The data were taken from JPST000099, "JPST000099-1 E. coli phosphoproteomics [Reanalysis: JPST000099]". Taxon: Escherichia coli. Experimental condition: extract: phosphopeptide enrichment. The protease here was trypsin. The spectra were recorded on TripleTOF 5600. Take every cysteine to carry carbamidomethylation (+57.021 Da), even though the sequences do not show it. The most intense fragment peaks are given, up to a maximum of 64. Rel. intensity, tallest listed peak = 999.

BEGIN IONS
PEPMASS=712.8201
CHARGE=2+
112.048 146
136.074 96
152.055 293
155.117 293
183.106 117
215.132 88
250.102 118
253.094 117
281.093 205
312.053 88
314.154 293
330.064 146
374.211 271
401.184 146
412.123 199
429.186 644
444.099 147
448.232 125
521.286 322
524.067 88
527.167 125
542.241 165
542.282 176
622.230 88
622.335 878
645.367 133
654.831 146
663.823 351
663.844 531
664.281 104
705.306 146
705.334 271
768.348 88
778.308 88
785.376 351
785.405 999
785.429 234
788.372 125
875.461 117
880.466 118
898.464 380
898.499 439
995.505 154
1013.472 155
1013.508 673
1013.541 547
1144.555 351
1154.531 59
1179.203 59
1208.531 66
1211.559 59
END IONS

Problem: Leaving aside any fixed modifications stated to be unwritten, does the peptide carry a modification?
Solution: Yes, as follows: phosphorylation on S1.

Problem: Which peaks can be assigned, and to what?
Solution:
m/z 374.211: y3+
m/z 521.286: y4+
m/z 622.335: y5+
m/z 785.405: y6+
m/z 898.464: y7+
m/z 1013.508: y8+
m/z 1144.555: y9+
m/z 281.093: b2+
m/z 412.123: b3+
m/z 527.167: b4+
m/z 880.466: y7-H2O+
m/z 995.505: y8-H2O+
m/z 314.154: b3-H3PO4+
m/z 429.186: b4-H3PO4+
m/z 622.230: b5-H2O+
m/z 705.334: b6-H3PO4+
m/z 253.094: a2+
m/z 663.823: parent-H3PO4++
m/z 136.074: imm Y

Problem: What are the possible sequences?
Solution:
- S(+79.97)LMDLYTFAQR, very strong